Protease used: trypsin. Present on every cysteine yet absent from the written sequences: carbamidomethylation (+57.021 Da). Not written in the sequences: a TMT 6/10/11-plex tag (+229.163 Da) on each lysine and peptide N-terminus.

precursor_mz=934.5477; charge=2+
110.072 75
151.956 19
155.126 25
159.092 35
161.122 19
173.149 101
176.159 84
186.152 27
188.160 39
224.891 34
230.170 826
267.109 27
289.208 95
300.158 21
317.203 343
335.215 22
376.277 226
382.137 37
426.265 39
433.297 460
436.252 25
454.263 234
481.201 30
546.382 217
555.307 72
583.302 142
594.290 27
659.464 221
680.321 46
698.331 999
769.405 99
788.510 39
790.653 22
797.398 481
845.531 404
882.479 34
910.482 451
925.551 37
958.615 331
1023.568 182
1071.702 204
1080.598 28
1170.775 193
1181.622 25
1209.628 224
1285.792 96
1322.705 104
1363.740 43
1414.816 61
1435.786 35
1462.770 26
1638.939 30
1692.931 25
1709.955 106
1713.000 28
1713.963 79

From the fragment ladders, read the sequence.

Precursor record: m/z 934.5477 | charge 2+ | neutral mass 1867.081 Da.

y series, C-terminal end first, starting from the mass of water plus a proton (19.018):
y1 376.277: +357.259 = K(+229.16)
y2 433.297: +57.020 = G
y3 546.382: +113.085 = L/I
y4 659.464: +113.082 = L/I
y5 788.510: +129.046 = E
y6 845.531: +57.021 = G
y7 958.615: +113.084 = L/I
y8 1071.702: +113.087 = L/I
y9 1170.775: +99.073 = V
y10 1285.792: +115.017 = D
From the end of the y ladder to the whole peptide (MH+): 582.30 = an unresolved gap

b series, N-terminal end first, starting from the mass of a proton (1.007):
b1 317.203: +316.196 = S with the terminal +229.16
b2 454.263: +137.060 = H
b3 583.302: +129.039 = E
b4 698.331: +115.029 = D
b5 797.398: +99.067 = V
b6 910.482: +113.084 = L/I
b7 1023.568: +113.086 = L/I
b8 1080.598: +57.030 = G
b9 1209.628: +129.030 = E
b10 1322.705: +113.077 = L/I
b11 1435.786: +113.081 = L/I
From the last b ion up to MH+ less water: 414.29 = a gap (could be G + K(+229.16), in either order)

Sequence matched: SHEDVILGELLGK (theoretical mass 1867.082 Da). The masses do not tell L from I, so that choice is not read from the ladders.

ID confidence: high
Fragment matches:
mz,ion
110.072,imm. H
230.170,cleaved tag
267.109,int HE
289.208,a1
300.158,int LGE
317.203,b1
376.277,y1
382.137,int HED
426.265,a2
433.297,y2
436.252,b2-H2O
454.263,b2
481.201,int HEDV
546.382,y3
555.307,a3
583.302,b3
659.464,y4
680.321,b4-H2O
698.331,b4
769.405,a5
788.510,y5
797.398,b5
845.531,y6
910.482,b6
925.551,prec-H2O++
958.615,y7
1023.568,b7
1071.702,y8
1080.598,b8
1170.775,y9
1209.628,b9
1285.792,y10
1322.705,b10
1435.786,b11